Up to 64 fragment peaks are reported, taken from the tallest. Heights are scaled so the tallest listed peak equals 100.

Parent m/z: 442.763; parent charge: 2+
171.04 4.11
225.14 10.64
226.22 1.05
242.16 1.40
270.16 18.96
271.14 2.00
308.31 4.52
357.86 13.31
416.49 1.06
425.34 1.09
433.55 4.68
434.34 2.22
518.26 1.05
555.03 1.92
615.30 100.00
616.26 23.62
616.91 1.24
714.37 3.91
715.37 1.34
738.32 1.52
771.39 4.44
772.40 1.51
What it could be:
1. LGVPNSAVK (prob. 0.99)
Modified residues: none
Explained intensity: 89%
Cleavages seen: 4 of 8
Source protein: Malate dehydrogenase (CGI_10015642, K1PU26)
Location: 169-177
Organism: Magallana gigas
Order not shown by the fragments: P4-V8
What each peak is: y(6) at 615.30, y(6)²⁺ at 308.31, y(7) at 714.37, y(7)²⁺ at 357.86, y(8) at 771.39, b(2) at 171.04, b(3) at 270.16, b(8) at 738.32, a(3) at 242.16, p-H2O²⁺ at 433.55, y(6)+i at 616.26, y(7)+i at 715.37, y(8)+i at 772.40

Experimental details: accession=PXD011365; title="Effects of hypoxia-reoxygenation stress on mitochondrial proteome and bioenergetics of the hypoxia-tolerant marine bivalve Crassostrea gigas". Sampled organism(s): Magallana gigas. Digestion enzyme: trypsin. Fragments were measured at unit resolution, so match them within 0.5 m/z.